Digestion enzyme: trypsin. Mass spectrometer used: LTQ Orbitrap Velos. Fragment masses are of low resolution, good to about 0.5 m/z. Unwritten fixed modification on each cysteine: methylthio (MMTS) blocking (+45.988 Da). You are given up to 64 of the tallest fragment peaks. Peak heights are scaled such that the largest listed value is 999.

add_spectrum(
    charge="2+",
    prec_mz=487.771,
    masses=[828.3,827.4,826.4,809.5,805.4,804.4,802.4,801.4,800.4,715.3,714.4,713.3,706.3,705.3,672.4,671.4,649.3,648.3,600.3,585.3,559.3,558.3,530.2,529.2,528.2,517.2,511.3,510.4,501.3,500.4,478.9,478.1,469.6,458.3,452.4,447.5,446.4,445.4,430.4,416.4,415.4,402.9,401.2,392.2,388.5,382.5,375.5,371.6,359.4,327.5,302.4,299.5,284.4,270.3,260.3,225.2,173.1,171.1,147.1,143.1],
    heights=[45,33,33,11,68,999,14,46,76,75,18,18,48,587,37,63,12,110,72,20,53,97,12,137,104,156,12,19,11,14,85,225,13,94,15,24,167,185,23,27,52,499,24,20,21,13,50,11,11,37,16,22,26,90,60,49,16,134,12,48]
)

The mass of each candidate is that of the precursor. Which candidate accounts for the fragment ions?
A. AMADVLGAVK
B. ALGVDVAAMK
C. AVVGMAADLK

Choice C (AVVGMAADLK). Matching b and y ions: 3 for A, 4 for B and 18 for C.

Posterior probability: 99%
Ion assignments: 143.1: a(2); 147.1: y(1); 171.1: b(2); 260.3: y(2); 270.3: b(3); 402.9: y(8)^2; 458.3: b(5); 517.2: y(5); 529.2: b(6); 530.2: b(6) 13C; 600.3: b(7); 648.3: y(6); 649.3: y(6) 13C; 705.3: y(7); 706.3: y(7) 13C; 715.3: b(8); 800.4: a(9); 804.4: y(8); 805.4: y(8) 13C; 828.3: b(9)